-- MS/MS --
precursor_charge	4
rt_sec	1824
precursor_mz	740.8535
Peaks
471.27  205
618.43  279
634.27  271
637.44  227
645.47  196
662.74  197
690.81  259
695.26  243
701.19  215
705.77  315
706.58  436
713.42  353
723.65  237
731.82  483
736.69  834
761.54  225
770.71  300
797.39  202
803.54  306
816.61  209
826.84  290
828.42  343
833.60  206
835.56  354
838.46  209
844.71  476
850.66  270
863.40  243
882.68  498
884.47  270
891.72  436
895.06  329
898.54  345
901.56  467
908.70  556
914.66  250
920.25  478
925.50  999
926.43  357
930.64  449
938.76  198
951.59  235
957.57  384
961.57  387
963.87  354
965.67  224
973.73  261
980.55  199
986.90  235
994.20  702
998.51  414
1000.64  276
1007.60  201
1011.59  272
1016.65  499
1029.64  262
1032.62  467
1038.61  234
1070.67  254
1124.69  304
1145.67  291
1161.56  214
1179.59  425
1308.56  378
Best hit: AIEDHFDTSYELEHQIAGTGKEDNLK [near certain, 99%]
Calculated mass: 2959.3836 Da; Error: +0.5 ppm; Share of listed intensity explained: 41%; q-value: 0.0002; Neutral mass: 2959.385 Da; Residues the ladder does not order: A1-F6, S9-Y10, E13-H14, G18-T19, G20-K21, E22-D23, N24-K26
Assigned peaks:
- precursor-H2O++++, 736.69
- b15++, 908.70
- y18++, 1016.65
- b14++, 844.71
- y10+, 1032.62
- y16++, 891.72
- b10+, 1179.59
- b9-H2O+, 998.51
- y9+, 961.57
- b11+, 1308.56
- b6+, 713.42
- b7+, 828.42
- y7+, 803.54
- y20++, 1124.69
- y14++, 770.71
- y11+, 1145.67
- y5+, 618.43
- b17++, 1000.64
- b19-H2O++, 1070.67
- b23+++, 863.40
- y12++, 637.44
- y14-H2O++, 761.54
- b10-H2O+, 1161.56
- y13+++ or y4-H2O+, 471.27
- y18-H2O++, 1007.60

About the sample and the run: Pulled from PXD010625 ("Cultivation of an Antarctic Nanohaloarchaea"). Sample details: run type: fraction series; organism: Candidatus Nanohaloarchaeum antarcticus with Halorubrum lacusprofundi (enrichment co-culture); material: cells (whole cell protein extract); extract: SDS-PAGE gel slice, in-gel trypsin digest; fraction: gel slice below 52 kDa. Peptides were produced with trypsin as the protease. Instrument of acquisition: Orbitrap Fusion Lumos. Fragment m/z values are accurate only to about 0.5.